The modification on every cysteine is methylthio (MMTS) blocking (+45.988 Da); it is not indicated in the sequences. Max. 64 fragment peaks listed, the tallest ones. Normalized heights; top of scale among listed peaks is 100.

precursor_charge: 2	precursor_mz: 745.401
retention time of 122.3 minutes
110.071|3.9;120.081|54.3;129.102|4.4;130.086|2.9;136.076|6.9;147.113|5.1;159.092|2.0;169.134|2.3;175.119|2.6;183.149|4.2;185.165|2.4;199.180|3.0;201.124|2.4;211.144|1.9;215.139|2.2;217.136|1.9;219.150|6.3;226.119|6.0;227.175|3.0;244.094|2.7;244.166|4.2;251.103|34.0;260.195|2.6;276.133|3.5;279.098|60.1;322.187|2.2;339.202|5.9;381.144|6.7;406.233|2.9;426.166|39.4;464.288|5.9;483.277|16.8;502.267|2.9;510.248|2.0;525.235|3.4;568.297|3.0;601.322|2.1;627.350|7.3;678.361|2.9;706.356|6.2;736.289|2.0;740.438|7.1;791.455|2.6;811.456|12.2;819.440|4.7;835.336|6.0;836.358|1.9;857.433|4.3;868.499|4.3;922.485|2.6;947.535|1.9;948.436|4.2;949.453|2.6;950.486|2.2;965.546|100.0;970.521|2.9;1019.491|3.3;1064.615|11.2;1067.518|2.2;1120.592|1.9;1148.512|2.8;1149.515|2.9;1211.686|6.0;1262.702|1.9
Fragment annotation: y1 +K at 147.113; y2 +L at 260.195; y4 +GF at 464.288; y5 +Y at 627.350; y6 +L at 740.438; y7 +Q at 868.499; y8 +P at 965.546; y8++ at 483.277; y9 +V at 1064.615; y10 +F at 1211.686; b2 +DY at 279.098; b3 +F at 426.166; b4 +V at 525.235; y1-H2O at 129.102; y1-NH3 at 130.086; a2 at 251.103; int(PQ) at 226.119; int(PQL) at 339.202; int(PQLY) at 502.267; int(PQLYGF) at 706.356; immonium F at 120.081; immonium Y at 136.076
Leading candidate: DYFVPQLYGFLK (confidence 0.90)
Modifications: none
Calculated mass: 1488.7653 Da
Explained intensity: 74%
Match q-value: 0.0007
Neutral mass: 1488.787 Da
Order not fixed by the main ion series: D1-Y2, G9-F10

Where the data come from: This sample is of Rattus norvegicus origin. Conditions of this sample: strain: BXH6 recombinant inbred; material: liver; genotype: Tuft1 nonsense mutant. Proteolysis: trypsin. Mass spectrometer: Orbitrap Exploris 480. Fragmentation method: HCD.